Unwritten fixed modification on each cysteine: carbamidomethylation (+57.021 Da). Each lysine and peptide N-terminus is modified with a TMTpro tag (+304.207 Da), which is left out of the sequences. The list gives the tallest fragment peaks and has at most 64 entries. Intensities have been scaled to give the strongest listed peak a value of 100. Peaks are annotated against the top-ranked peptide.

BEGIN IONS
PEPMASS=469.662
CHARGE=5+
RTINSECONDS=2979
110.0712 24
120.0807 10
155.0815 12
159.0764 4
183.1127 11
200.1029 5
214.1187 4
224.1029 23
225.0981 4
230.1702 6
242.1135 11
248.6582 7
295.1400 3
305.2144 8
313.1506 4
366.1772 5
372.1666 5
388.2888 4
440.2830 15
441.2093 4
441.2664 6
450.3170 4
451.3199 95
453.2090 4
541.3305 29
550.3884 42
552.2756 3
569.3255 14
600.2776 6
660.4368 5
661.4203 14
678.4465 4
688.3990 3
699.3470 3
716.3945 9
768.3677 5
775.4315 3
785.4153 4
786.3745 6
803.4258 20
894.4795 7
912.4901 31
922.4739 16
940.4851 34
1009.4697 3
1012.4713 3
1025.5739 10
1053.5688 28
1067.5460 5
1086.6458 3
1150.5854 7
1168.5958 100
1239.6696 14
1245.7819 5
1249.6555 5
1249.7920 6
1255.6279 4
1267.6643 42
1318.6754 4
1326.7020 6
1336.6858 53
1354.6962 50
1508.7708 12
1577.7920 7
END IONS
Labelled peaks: Imm-H = 110.0712, Imm-F = 120.0807, internal PG = 155.0815, internal SA = 159.0764, internal AQ = 200.1029, internal SPG-18 = 224.1029, internal SH = 225.0981, internal SPG = 242.1135, intact tag = 305.2144, internal PGSA = 313.1506, internal HID = 366.1772, internal FSH = 372.1666, internal PGSAQ = 441.2093, y1 = 451.3199, internal SHID = 453.2090, a2 = 541.3305, y2 = 550.3884, b2 = 569.3255, y3-18 = 660.4368, y3-17 = 661.4203, y3 = 678.4465, a3 = 688.3990, b3 = 716.3945, a4 = 775.4315, b4-18 = 785.4153, b4 = 803.4258, a5 = 912.4901, b5-18 = 922.4739, b5 = 940.4851, a6 = 1025.5739, b6 = 1053.5688, b7-18 = 1150.5854, b7 = 1168.5958, a8 = 1239.6696, b8-18 = 1249.6555, b8 = 1267.6643, a9 = 1326.7020, b9-18 = 1336.6858, b9 = 1354.6962, b11 = 1508.7708, b12-18 = 1577.7920
Interpretation: TYFSHIDVSPGSAQVK [99%]
Modifications: only the fixed ones | Calculated monoisotopic mass: 2343.2720 Da | Cleavages seen: 12 of 15 | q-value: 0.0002 | Neutral mass: 2343.274 Da | Order not shown by the fragments: T1-Y2, P10-G11, S12-A13

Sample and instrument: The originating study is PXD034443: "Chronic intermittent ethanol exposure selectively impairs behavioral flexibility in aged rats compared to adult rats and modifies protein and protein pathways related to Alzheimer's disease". Sampled organism(s): Rattus norvegicus. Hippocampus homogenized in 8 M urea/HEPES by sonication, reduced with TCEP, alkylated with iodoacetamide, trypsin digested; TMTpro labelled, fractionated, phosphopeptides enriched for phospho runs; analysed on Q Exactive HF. Conditions of this sample: material: hippocampus; time: aged (70 weeks old at start); tmt mix: ethanol gavage and water gavage rats; fraction: 10. Enzyme: trypsin. Mass spectrometer: Q Exactive HF.